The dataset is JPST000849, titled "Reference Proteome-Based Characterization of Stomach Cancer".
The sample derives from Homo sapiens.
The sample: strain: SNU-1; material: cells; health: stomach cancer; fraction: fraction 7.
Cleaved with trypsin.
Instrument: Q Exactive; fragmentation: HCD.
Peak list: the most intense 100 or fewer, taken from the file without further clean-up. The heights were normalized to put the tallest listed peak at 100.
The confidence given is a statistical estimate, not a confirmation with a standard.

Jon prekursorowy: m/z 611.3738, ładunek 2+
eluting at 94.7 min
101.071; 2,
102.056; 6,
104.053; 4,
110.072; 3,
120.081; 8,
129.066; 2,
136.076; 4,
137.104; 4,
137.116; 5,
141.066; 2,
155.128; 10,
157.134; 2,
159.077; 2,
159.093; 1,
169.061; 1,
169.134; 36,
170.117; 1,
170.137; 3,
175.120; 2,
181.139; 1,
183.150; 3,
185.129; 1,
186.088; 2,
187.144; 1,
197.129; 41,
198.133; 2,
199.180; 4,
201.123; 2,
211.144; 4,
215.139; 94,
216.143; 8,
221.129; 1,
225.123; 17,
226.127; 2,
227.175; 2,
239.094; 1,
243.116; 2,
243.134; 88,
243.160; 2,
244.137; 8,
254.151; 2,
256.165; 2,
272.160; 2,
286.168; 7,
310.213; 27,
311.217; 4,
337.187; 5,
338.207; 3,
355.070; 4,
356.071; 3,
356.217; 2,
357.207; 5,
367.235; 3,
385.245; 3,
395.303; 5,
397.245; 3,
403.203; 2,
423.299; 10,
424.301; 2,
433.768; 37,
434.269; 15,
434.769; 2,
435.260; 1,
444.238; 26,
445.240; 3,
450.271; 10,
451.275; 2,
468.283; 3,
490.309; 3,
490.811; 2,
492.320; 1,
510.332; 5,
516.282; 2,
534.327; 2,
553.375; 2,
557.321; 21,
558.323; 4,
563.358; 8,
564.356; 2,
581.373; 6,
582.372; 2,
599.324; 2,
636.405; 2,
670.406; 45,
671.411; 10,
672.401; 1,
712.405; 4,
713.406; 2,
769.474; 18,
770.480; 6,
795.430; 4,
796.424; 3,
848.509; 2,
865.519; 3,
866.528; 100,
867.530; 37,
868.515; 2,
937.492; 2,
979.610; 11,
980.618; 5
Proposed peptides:
* ELLPVLISAMK[+8.0142] | 0.99
Chemical formula: C50[13C]6H100N10[15N]2O15S; Monoisotopic mass: 1220.7294 Da; Precursor mass error: +3.0 ppm; Explained intensity: 85%; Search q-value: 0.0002; From protein: Vinculin (VCL, P18206); Taxon: Homo sapiens
Marked peaks:
mz,ion
155.13,y1
286.17,y2
357.21,y3
444.24,y4
557.32,y5
670.41,y6
769.47,y7
385.25,y7++
866.53,y8
433.77,y8++
979.61,y9
490.31,y9++
243.13,b2
356.22,b3
137.12,y1-H2O
848.51,y8-H2O
225.12,b2-H2O
338.21,b3-H2O
435.26,b4-H2O
534.33,b5-H2O
102.06,a1
215.14,a2
141.07,int(SA-H2O)
159.08,int(SA)
169.13,int(PV-CO)
183.15,int(LP-CO)
197.13,int(PV)
199.18,int(LL-CO)
201.12,int(IS)
211.14,int(LP)
227.18,int(LL)
254.15,int(ISA-H2O)
272.16,int(ISA)
310.21,int(LPV)
403.20,int(ISAM)
423.30,int(LLPV)
510.33,int(PVLIS)
104.05,Imm-M
170.14,int(PV-CO) M+1
198.13,int(PV) M+1
216.14,a2 M+1
226.13,b2-H2O M+1
244.14,b2 M+1
311.22,int(LPV) M+1
424.30,int(LLPV) M+1
434.27,y8++ M+1
434.77,y8++ M+2
445.24,y4 M+1
490.81,y9++ M+1
558.32,y5 M+1
671.41,y6 M+1
770.48,y7 M+1
867.53,y8 M+1
980.62,y9 M+1